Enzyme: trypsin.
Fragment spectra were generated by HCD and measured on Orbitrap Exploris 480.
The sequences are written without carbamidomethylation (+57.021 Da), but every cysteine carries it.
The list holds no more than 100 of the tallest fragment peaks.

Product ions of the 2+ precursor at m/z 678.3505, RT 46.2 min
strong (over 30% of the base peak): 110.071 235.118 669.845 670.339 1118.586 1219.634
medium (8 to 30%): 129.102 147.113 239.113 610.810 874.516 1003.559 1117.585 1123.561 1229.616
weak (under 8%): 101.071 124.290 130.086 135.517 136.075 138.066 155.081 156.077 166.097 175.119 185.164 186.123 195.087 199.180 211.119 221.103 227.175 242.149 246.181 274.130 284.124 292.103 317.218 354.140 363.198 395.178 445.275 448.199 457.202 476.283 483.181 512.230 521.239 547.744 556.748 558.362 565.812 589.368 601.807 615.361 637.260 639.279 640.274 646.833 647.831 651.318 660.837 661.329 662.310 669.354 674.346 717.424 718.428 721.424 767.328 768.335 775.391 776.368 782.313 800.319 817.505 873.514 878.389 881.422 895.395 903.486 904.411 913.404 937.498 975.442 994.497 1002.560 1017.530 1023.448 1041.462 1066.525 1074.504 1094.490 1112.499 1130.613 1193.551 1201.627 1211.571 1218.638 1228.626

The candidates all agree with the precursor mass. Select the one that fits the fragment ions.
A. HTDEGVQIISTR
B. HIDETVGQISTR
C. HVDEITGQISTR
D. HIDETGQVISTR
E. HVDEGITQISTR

(A)
b and y ions that find a matching peak: 14 for A, 4 for B, 4 for C, 4 for D and 5 for E.

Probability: 99%
What each peak is: 110.07 -> imm(H) | 239.11 -> b2 | 1117.59 -> y10 | 175.12 -> y1 | 873.51 -> y8 | 101.07 -> imm(Q) | 1218.64 -> y11 | 363.20 -> y3 | 717.42 -> y6 | 211.12 -> a2 | 1002.56 -> y9 | 354.14 -> b3 | 476.28 -> y4 | 589.37 -> y5 | 639.28 -> b6 | 483.18 -> b4 | 767.33 -> b7 | 221.10 -> b2-18
Looks chimeric with: HPGESEYLQAVK/2 at m/z 679.34, with 147.11 -> y1 | 235.12 -> b2 | 246.18 -> y2 | 317.22 -> y3 | 445.28 -> y4 | 558.36 -> y5 | 637.26 -> b6 | 721.42 -> y6 | 800.32 -> b7 | 913.40 -> b8 | 937.50 -> y8 | 1041.46 -> b9 | 1112.50 -> b10 | 1123.56 -> y10 | 1211.57 -> b11